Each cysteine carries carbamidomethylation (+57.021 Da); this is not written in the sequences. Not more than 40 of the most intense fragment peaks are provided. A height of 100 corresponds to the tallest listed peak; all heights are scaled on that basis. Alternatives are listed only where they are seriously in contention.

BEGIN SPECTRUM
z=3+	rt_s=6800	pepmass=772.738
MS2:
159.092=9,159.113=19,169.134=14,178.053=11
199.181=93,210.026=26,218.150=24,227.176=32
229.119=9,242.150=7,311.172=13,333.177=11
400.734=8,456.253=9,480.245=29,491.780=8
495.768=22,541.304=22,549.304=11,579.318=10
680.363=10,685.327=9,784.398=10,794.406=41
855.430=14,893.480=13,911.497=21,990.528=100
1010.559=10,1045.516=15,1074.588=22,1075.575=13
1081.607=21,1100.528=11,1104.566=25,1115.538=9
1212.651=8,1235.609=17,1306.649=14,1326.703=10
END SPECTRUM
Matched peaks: a2 199.181, y2 218.150, b2 227.176, NPV internal 311.172, y3 333.177, b9++ 456.253, y4 480.245, y9++ 495.768, b6 541.304, y5 579.318, y6 680.363, y7 794.406, y8 893.480, b9 911.497, y9 990.528, b10 1010.559, y20++ 1045.516, b11 1081.607, y10 1104.566, b12 1212.651, y11 1235.609, y12 1306.649, b13 1326.703
Potential peptides:
#1 LIGDAAKNQVAMNPVNTVFDAK 0.99
Molecular formula: C101H166N28O32S | Calculated mass: 2315.1944 Da | Backbone bonds with an ion: 14 of 21 | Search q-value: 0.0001 | Neutral mass: 2315.192 Da

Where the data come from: Species sampled: Arabidopsis thaliana. Proteins were subjected to digestion with trypsin. Measurements were performed with Q Exactive as the instrument.